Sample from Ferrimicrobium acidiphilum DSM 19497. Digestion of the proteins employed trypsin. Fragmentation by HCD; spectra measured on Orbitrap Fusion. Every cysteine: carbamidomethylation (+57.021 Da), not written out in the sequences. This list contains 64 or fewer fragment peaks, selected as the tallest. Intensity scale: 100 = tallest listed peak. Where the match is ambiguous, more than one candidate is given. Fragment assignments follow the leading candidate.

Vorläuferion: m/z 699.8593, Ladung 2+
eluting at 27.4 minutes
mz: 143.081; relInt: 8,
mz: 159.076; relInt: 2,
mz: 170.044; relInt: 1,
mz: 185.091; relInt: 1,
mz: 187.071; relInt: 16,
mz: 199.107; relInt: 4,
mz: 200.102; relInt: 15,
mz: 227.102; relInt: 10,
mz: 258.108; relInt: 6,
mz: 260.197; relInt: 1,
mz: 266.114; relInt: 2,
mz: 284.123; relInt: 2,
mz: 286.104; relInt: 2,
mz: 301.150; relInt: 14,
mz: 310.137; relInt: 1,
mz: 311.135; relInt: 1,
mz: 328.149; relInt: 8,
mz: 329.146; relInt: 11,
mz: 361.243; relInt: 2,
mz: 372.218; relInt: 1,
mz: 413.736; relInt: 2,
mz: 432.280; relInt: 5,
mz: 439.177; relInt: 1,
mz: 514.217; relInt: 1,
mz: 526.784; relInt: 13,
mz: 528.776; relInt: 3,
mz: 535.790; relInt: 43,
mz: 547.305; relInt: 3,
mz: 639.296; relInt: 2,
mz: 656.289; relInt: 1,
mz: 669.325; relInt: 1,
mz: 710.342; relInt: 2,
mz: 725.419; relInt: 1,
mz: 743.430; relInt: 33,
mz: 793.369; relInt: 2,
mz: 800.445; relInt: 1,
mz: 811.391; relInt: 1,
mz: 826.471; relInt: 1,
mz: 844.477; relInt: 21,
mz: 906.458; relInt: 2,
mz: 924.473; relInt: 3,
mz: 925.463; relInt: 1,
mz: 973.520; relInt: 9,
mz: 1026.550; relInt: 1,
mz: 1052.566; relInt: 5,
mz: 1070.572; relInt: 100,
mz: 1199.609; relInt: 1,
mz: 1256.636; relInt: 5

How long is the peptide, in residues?
Peptide length = 14 residues.

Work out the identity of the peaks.
260.197 y2, 361.243 y3, 432.280 y4, 547.305 y5, 743.430 y7, 372.218 y7^2, 844.477 y8, 973.520 y9, 1070.572 y10, 535.790 y10^2, 1199.609 y11, 1256.636 y12, 143.081 b2, 200.102 b3, 329.146 b4, 656.289 b7, 725.419 y7-H2O, 826.471 y8-H2O, 413.736 y8-H2O^2, 1052.566 y10-H2O, 526.784 y10-H2O^2, 311.135 b4-H2O, 301.150 a4, 159.076 int. GE-CO, 187.071 int. GE, 199.107 int. TP, 227.102 int. EP, 258.108 int. AGE, 266.114 int. GEP-H2O, 284.123 int. GEP, 310.137 int. PET-H2O, 328.149 int. PET, 639.296 int. PETPVD

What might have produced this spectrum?
AAGEPETPVDATLK (high)